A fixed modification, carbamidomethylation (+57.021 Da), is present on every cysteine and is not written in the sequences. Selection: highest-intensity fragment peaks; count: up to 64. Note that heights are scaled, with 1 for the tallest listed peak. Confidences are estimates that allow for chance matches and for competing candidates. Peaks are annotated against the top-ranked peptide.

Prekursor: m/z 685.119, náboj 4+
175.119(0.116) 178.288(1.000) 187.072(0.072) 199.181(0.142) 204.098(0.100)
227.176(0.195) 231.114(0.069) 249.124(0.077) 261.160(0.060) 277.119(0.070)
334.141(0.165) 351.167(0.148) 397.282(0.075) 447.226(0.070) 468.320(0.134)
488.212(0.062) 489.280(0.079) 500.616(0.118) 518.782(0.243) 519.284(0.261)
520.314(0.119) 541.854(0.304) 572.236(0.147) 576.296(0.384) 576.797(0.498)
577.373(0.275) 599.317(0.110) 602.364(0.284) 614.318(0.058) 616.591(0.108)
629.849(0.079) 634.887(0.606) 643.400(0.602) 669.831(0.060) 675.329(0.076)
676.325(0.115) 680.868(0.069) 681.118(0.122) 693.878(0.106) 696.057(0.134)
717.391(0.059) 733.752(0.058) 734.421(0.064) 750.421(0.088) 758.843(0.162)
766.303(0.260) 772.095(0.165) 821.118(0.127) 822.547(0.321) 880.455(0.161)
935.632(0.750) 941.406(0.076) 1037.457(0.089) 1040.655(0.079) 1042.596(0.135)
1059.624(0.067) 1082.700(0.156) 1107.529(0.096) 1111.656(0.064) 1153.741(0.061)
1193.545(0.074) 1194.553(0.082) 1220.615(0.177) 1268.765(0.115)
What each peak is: {"520.314": "y4", "1111.656": "y9", "629.849": "y10^2+", "693.878": "y11^2+", "750.421": "y12^2+", "500.616": "y12^3+", "696.057": "y17^3+", "733.752": "y18^3+", "772.095": "y19^3+", "821.118": "y20^3+", "277.119": "b2", "1107.529": "b9-H2O", "1220.615": "b10-H2O", "249.124": "a2"}
Likeliest peptide: EFFDLRPYGLIQM(ox)LDLLHPIYK
Probability correct: 90%
Modifications: oxidation on M13
Molecular formula: C131H197N29O33S
Monoisotopic mass: 2736.4349 Da
Explained intensity: 13%
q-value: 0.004
Taxon: Escherichia coli
Observed mass: 2736.447 Da

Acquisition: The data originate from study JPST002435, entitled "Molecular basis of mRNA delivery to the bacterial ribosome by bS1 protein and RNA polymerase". Sample source (organism): Escherichia coli. Recorded for this sample: fraction: peptide SEC fraction 7. Digestion: trypsin. MS/MS on Orbitrap Fusion Lumos, fragmentation by HCD.